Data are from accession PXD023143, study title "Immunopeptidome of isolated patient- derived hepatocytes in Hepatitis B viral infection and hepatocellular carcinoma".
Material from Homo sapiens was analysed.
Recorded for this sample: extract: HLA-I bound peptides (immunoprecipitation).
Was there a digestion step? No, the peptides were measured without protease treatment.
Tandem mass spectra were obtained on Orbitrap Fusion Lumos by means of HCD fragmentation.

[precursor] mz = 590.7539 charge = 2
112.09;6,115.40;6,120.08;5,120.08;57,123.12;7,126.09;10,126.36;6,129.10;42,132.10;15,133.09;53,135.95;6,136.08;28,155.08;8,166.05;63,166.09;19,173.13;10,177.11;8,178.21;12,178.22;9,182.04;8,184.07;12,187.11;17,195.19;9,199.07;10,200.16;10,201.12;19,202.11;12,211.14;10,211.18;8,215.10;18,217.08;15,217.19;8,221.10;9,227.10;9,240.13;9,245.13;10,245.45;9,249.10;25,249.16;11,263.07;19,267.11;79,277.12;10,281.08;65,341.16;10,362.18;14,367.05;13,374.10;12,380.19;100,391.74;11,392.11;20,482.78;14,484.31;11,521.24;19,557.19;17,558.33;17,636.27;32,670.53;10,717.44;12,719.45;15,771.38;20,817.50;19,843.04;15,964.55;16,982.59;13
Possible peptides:
- EHIPFFEDM[Oxidation]: high, 99%
PTMs: oxidation on M9; Chemical formula: C54H73N11O17S; Monoisotopic mass: 1179.4907 Da; Mass error: +2.2 ppm; Share of listed intensity explained: 48%; Bonds covered: 6 of 8; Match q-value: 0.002
Labelled peaks:
112.09;6 (n/a),115.40;6 (n/a),120.08;5 (n/a),120.08;57 (immonium F),123.12;7 (n/a),126.09;10 (n/a),126.36;6 (n/a),129.10;42 (n/a),132.10;15 (n/a),133.09;53 (n/a),135.95;6 (n/a),136.08;28 (n/a),155.08;8 (n/a),166.05;63 (y1),166.09;19 (n/a),173.13;10 (n/a),177.11;8 (n/a),178.21;12 (n/a),178.22;9 (n/a),182.04;8 (n/a),184.07;12 (n/a),187.11;17 (n/a),195.19;9 (n/a),199.07;10 (n/a),200.16;10 (n/a),201.12;19 (n/a),202.11;12 (n/a),211.14;10 (internal IP),211.18;8 (n/a),215.10;18 (n/a),217.08;15 (y2-CH4SO),217.19;8 (n/a),221.10;9 (n/a),227.10;9 (n/a),240.13;9 (n/a),245.13;10 (internal PF),245.45;9 (n/a),249.10;25 (b2-H2O),249.16;11 (n/a),263.07;19 (y2-H2O),267.11;79 (b2),277.12;10 (internal FE),281.08;65 (y2),341.16;10 (n/a),362.18;14 (b3-H2O),367.05;13 (n/a),374.10;12 (n/a),380.19;100 (b3),391.74;11 (n/a),392.11;20 (y3-H2O),482.78;14 (n/a),484.31;11 (n/a),521.24;19 (internal PFFE),557.19;17 (y4),558.33;17 (n/a),636.27;32 (internal PFFED),670.53;10 (n/a),717.44;12 (n/a),719.45;15 (n/a),771.38;20 (b6),817.50;19 (n/a),843.04;15 (n/a),964.55;16 (n/a),982.59;13 (n/a)